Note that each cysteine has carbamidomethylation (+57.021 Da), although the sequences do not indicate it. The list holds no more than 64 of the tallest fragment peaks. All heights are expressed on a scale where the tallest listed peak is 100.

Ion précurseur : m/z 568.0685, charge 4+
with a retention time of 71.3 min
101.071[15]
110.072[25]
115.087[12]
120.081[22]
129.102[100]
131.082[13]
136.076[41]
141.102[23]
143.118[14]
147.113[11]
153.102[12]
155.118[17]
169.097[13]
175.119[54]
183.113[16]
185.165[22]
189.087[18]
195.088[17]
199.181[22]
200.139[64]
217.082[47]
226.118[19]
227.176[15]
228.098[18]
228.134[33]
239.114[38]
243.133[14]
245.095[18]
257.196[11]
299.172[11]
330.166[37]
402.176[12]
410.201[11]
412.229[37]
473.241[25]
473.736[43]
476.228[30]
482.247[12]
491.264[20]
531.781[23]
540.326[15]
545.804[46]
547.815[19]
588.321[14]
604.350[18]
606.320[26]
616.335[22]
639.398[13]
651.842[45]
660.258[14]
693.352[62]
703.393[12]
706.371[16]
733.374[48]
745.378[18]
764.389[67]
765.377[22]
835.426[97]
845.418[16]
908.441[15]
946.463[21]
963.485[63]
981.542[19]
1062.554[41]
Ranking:
1. KKPAGPSVSELIVQAASSSKER [good]
Molecular formula: C97H169N29O33
Error: +0.5 ppm
Explained intensity: 60%
Bond coverage: 10 of 21
Organism: Homo sapiens
Observed mass: 2268.245 Da
Residues the ladder does not order: P3-E10, S18-E21
Ions assigned:
101.071[15] [immonium Q]
110.072[25] [?]
115.087[12] [?]
120.081[22] [?]
129.102[100] [b2++]
131.082[13] [?]
136.076[41] [?]
141.102[23] [int. PA-CO]
143.118[14] [?]
147.113[11] [?]
153.102[12] [?]
155.118[17] [?]
169.097[13] [int. PA]
175.119[54] [y1+]
183.113[16] [?]
185.165[22] [?]
189.087[18] [int. SE-CO]
195.088[17] [?]
199.181[22] [int. LI-CO]
200.139[64] [int. VQ-CO]
217.082[47] [int. SE]
226.118[19] [int. PAG]
227.176[15] [int. LI]
228.098[18] [?]
228.134[33] [int. VQ]
239.114[38] [?]
243.133[14] [int. EL]
245.095[18] [?]
257.196[11] [b2+]
299.172[11] [int. VQA]
330.166[37] [int. SEL]
402.176[12] [?]
410.201[11] [int. PAGPS]
412.229[37] [?]
473.241[25] [y9-H2O++]
473.736[43] [y9-NH3++]
476.228[30] [?]
482.247[12] [y9++]
491.264[20] [?]
531.781[23] [y10++]
540.326[15] [?]
545.804[46] [?]
547.815[19] [b11++]
588.321[14] [y11++]
604.350[18] [b12++]
606.320[26] [y5+]
616.335[22] [?]
639.398[13] [?]
651.842[45] [?]
660.258[14] [?]
693.352[62] [y6+]
703.393[12] [?]
706.371[16] [?]
733.374[48] [?]
745.378[18] [?]
764.389[67] [y7+]
765.377[22] [?]
835.426[97] [y8+]
845.418[16] [?]
908.441[15] [?]
946.463[21] [y9-NH3+]
963.485[63] [y9+]
981.542[19] [b10+]
1062.554[41] [y10+]

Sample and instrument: Origin (species): Homo sapiens. Experimental condition: material: fibroblast cells; treatment: interleukin 1-beta; extract: nuclear protein fraction; method: data-dependent LC-MS/MS, Q Exactive, label-free. Digestion enzyme: trypsin. Fragmentation | HCD.